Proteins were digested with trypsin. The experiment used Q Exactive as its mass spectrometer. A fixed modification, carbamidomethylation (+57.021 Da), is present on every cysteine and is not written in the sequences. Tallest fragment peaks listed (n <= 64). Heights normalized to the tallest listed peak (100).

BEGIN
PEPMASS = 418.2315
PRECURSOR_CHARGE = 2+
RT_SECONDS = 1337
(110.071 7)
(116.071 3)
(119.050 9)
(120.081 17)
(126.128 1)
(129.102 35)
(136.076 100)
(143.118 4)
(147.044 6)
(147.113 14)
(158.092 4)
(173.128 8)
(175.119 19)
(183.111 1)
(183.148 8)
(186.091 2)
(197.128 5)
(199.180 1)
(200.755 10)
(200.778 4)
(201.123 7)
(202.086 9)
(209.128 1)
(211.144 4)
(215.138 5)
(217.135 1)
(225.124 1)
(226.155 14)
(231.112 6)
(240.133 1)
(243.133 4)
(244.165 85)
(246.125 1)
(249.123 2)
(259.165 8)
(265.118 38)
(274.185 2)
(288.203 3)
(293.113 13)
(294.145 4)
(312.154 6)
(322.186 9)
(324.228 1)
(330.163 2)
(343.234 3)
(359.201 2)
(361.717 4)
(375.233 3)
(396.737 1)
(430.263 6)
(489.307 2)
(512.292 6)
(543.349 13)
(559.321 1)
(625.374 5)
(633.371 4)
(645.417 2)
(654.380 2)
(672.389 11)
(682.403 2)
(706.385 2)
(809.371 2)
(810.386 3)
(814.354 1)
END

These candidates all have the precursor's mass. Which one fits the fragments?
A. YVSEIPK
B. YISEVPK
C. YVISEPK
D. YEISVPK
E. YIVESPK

Answer: D
Series b and y, matched ions: 3 for A, 4 for B, 3 for C, 7 for D and 3 for E.

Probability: 99%
Assignments:
129.10 → y1-18
136.08 → immonium Y
147.11 → y1
173.13 → IS-28 internal
183.11 → IS-18 internal
197.13 → VP internal
201.12 → IS internal
215.14 → EI-28 internal
225.12 → EI-18 internal
226.16 → y2-18
243.13 → EI internal
244.17 → y2
265.12 → a2
293.11 → b2
312.15 → EIS-18 internal
330.16 → EIS internal
343.23 → y3
430.26 → y4
543.35 → y5
654.38 → y6-18
672.39 → y6